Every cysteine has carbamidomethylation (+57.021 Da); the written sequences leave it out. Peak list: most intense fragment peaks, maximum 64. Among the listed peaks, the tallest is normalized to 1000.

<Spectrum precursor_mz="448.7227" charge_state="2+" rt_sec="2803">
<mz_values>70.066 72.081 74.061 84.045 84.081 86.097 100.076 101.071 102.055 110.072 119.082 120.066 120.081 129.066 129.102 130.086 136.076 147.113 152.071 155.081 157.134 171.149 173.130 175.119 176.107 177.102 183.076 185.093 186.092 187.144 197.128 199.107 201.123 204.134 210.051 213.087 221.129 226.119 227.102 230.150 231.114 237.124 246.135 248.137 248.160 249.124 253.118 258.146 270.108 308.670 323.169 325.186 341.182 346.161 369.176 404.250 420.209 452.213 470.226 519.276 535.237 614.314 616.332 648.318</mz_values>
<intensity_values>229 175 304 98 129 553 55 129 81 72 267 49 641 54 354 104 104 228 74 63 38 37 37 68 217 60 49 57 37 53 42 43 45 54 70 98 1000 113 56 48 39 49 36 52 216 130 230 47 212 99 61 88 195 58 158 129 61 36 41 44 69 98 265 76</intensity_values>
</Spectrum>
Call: FTLDGSEK, probability 95%
PTMs: none
Formula: C39H61N9O15
Mass error: +2.4 ppm
Matched intensity: 47%
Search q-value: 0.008
From protein: UDP-N-acetylglucosamine transferase subunit ALG14 (algn-14, U4PE03)
Position in protein: 234-241
Taxon: Caenorhabditis elegans
Stretches of unproven order: F1-T2, G5-E7
Fragment matches: 74.061 imm(T), 84.045 imm(E-H2O), 84.081 imm(K-NH3), 86.097 imm(L/I), 102.055 imm(E), 120.081 imm(F), 129.102 y1-H2O, 130.086 y1-NH3, 147.113 y1, 221.129 a2, 231.114 b2-H2O, 249.124 b2, 258.146 y2-H2O, 346.161 y3-NH3, 420.209 y4, 535.237 y5, 648.318 y6

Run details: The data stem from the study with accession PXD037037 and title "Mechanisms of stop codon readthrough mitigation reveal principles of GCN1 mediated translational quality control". Species in the dataset: Caenorhabditis elegans and Homo sapiens. Digested with trypsin. Run on Q Exactive HF, fragmented with HCD.